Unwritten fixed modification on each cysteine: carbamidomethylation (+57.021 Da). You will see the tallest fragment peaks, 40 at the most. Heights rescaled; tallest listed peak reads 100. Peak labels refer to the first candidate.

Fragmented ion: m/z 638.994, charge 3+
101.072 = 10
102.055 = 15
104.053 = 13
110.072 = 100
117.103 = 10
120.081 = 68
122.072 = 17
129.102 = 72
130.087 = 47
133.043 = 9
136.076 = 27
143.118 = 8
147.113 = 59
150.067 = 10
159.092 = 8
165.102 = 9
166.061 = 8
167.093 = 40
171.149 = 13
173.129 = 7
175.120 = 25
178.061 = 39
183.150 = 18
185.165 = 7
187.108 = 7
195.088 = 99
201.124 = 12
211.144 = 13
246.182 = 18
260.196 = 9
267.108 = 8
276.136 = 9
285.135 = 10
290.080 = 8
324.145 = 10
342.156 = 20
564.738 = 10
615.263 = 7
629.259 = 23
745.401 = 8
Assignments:
147.113 → y(1) +K
246.182 → y(2) +V
173.129 → y(3) 2+ +V
195.088 → b(2) +GH
342.156 → b(3) +F
564.738 → b(9) 2+
629.259 → b(10) 2+ +E
129.102 → y(1)-H2O
130.087 → y(1)-NH3
324.145 → b(3)-H2O
167.093 → a(2)
187.108 → internal SV
201.124 → internal IS
267.108 → internal HE
276.136 → internal FQ
285.135 → internal HF
101.072 → Imm-Q
102.055 → Imm-E
104.053 → Imm-M
110.072 → Imm-H
120.081 → Imm-F
Proposed peptides:
- GHFQNMEFHELISVVK - 90%
Modified residues: none
Molecular formula: C87H131N23O24S
Backbone bonds with an ion: 7 of 15
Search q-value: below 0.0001
From protein: RB binding protein 9, serine hydrolase (RBBP9, A0ABI7VWF2)
Organism: Felis catus
Measured neutral mass: 1913.960 Da

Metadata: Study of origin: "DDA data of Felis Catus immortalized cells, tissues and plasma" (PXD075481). Organism(s): Felis catus. Conditions of this sample: material: brain tissue; health: healthy. Proteins were subjected to digestion with trypsin. Acquisition: HCD on Q Exactive HF.